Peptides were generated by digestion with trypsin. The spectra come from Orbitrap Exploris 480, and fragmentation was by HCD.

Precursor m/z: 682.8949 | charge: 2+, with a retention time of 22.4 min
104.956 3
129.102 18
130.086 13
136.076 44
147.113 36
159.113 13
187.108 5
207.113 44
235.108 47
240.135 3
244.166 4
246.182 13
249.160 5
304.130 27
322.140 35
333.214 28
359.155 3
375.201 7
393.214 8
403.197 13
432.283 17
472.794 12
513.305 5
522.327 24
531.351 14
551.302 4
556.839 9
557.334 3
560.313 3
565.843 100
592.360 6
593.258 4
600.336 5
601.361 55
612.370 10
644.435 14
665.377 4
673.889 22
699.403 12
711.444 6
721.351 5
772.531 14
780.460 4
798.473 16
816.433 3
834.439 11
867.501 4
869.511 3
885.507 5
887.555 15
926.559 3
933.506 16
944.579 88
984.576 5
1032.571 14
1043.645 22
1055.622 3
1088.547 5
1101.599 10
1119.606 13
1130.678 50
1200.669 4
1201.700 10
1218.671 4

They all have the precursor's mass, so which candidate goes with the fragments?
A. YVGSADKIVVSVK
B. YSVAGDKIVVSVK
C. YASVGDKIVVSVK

YASVGDKIVVSVK, listed as C. Ion types: b and y; matched: 18 for A, 20 for B and 24 for C.

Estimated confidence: very high
Marked peaks: y(11)²⁺ 565.843; y(9) 944.579; y(12)²⁺ 601.361; y(11) 1130.678; b(2) 235.108; a(2) 207.113; Y immonium 136.076; y(1) 147.113; b(3) 322.140; y(3) 333.214; b(3)-H2O 304.130; y(10)²⁺ 522.327; y(10) 1043.645; p-H2O²⁺ 673.889; y(1)-H2O 129.102; y(4) 432.283; b(9) 933.506; y(8) 887.555; b(10) 1032.571; y(5) 531.351; y(7) 772.531; y(6) 644.435; b(4)-H2O 403.197; b(11) 1119.606; y(1)-NH3 130.086; y(2) 246.182; SV-CO internal 159.113; y(9)²⁺ 472.794; b(8) 834.439; b(11)-H2O 1101.599; y(11)-H2O²⁺ 556.839; y(12)-H2O²⁺ 592.360; SV internal 187.108; b(7) 721.351; b(12)-H2O 1200.669; b(11)-H2O²⁺ 551.302; b(6) 593.258; b(12) 1218.671; SVGD internal 359.155; y(11)-NH3²⁺ 557.334; b(8)-H2O 816.433